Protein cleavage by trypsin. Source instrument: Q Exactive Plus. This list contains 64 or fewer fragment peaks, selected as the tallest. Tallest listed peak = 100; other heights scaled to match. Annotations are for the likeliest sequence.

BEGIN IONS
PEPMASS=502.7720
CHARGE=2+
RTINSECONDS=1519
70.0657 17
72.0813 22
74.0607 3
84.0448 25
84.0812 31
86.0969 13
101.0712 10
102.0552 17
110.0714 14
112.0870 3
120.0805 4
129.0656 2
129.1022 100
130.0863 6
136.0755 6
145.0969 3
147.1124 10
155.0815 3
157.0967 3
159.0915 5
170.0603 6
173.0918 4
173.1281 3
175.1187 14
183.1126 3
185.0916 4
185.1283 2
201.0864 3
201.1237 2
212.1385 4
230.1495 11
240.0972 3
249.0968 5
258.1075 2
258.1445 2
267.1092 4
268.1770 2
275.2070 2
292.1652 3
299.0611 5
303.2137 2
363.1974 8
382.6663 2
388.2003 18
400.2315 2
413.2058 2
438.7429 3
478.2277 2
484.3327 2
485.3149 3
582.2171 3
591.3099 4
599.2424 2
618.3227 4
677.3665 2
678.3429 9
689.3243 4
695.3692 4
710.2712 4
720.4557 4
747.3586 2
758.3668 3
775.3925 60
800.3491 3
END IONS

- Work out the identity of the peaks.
  175.1187: y1 +R
363.1974: y3 +ST
478.2277: y4 +D
591.3099: y5 +L
678.3429: y6 +S
775.3925: y7 +P
388.2003: y7++
230.1495: b2 +TK
758.3668: y7-NH3
212.1385: b2-H2O
74.0607: a1
413.2058: PSLD internal
70.0657: immonium P
84.0812: immonium K-NH3
86.0969: immonium L/I
112.0870: immonium R-NH3

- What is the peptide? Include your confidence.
  TKPSLDSTR [99%]

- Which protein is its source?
  Arf-GAP with GTPase, ANK repeat and PH domain-containing protein 1 (Agap1, Q8BXK8), residues 697 to 705.